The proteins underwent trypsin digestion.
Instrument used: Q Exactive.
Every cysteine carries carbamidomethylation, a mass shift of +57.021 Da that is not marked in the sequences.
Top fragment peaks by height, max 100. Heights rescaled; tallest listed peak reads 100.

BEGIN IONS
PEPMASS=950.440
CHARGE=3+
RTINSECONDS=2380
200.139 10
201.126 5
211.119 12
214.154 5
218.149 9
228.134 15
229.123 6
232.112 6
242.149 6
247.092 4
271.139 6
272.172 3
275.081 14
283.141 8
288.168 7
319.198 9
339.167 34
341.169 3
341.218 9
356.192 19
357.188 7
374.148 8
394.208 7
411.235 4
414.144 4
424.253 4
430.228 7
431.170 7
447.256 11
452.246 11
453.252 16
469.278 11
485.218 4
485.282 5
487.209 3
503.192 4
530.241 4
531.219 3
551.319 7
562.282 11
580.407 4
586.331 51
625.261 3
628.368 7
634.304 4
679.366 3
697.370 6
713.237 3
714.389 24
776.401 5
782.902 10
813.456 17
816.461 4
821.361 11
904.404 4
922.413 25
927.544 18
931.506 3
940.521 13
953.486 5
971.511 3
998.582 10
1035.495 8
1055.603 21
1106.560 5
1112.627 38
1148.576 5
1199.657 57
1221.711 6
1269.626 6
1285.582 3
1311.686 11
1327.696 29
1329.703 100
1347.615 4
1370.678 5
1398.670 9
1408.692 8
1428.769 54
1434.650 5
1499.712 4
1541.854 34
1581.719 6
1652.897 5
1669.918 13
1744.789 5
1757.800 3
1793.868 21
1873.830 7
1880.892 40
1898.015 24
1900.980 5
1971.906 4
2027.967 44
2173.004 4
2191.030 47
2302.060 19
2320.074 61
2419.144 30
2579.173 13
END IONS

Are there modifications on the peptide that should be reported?
No modification to report.

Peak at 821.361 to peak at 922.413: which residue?
Peak-to-peak difference 101.052; matches threonine (T), residue mass 101.048.

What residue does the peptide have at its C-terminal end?
It is lysine (K).

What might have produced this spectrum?
GVNCVEYFSGGDRPYLITGSDDQTAK, confident

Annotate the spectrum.
y2-H2O at 200.139, y2-NH3 at 201.126, y2 at 218.149, b3 at 271.139, y3 at 319.198, internal-VNC at 374.148, b4-NH3 at 414.144, y4-NH3 at 430.228, b4 at 431.170, y4 at 447.256, internal-NCVE at 503.192, b5 at 530.241, y5 at 562.282, y14++ at 782.902, y8 at 821.361, y9-H2O at 904.404, y9 at 922.413, y10 at 1035.495, y11 at 1148.576, y13 at 1408.692, y17 at 1793.868, y18 at 1880.892, y19 at 2027.967, b20 at 2173.004, y20 at 2191.030, y21-H2O at 2302.060, y21 at 2320.074, y22 at 2419.144, y23 at 2579.173

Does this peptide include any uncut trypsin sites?
Zero.

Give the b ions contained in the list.
b3, b4, b5 and b20.